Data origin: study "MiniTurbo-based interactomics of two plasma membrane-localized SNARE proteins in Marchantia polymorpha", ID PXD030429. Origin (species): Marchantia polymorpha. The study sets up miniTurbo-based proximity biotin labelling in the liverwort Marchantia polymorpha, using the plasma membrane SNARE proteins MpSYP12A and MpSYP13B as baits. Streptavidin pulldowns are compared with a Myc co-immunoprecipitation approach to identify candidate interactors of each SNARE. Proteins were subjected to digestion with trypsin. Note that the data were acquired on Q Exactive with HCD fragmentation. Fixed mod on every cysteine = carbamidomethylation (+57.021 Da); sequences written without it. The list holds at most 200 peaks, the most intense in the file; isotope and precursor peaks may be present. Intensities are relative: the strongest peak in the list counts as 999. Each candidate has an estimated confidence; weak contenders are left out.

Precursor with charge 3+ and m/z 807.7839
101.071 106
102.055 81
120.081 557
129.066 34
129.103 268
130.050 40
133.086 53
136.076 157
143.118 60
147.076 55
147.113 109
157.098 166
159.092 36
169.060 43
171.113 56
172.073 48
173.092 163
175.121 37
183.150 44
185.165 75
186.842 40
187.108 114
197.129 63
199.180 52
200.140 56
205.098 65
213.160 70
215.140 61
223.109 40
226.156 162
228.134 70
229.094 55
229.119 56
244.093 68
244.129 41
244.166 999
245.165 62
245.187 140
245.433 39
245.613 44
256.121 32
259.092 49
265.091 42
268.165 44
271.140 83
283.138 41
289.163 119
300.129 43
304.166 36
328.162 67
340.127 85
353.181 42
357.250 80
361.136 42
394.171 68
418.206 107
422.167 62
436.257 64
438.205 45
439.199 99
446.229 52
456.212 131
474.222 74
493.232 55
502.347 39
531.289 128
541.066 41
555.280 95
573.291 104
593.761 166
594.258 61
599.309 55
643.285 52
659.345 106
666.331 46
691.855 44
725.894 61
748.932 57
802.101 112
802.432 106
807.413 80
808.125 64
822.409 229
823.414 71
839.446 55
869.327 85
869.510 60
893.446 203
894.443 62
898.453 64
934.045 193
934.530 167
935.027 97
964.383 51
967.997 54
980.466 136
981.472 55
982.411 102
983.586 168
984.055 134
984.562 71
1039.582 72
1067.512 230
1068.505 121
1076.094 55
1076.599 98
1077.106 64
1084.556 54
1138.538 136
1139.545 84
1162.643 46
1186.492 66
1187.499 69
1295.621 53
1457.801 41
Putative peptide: VGNGQVEQLIQQAKDELTLIPK
ID confidence: 90%
Calculated monoisotopic mass: 2420.3275 Da | Error: +1.0 ppm | Intensity explained: 32% | Bonds covered: 10 of 21 | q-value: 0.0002 | Protein match: NADH dehydrogenase [ubiquinone] 1 alpha subcomplex subunit 5 (AXG93_2024s1100, A0A176VJ67) | Organism: Marchantia polymorpha
Peak assignments: 101.071 (imm. Q), 102.055 (imm. E), 129.103 (a2), 147.113 (y1), 157.098 (b2), 226.156 (y2-H2O), 229.094 (int GNG), 244.166 (y2), 271.140 (b3), 300.129 (int NGQ), 328.162 (b4), 357.250 (y3), 438.205 (b5-H2O), 439.199 (b5-NH3), 456.212 (b5), 555.280 (b6), 666.331 (b7-H2O), 748.932 (y13++), 802.101 (precursor-NH3+++), 802.432 (precursor-NH3+++ M+1), 869.510 (y15++), 934.045 (y16++), 967.997 (b18-NH3++), 1076.094 (y19++), 1076.599 (y19++ M+1), 1077.106 (y19++ M+2)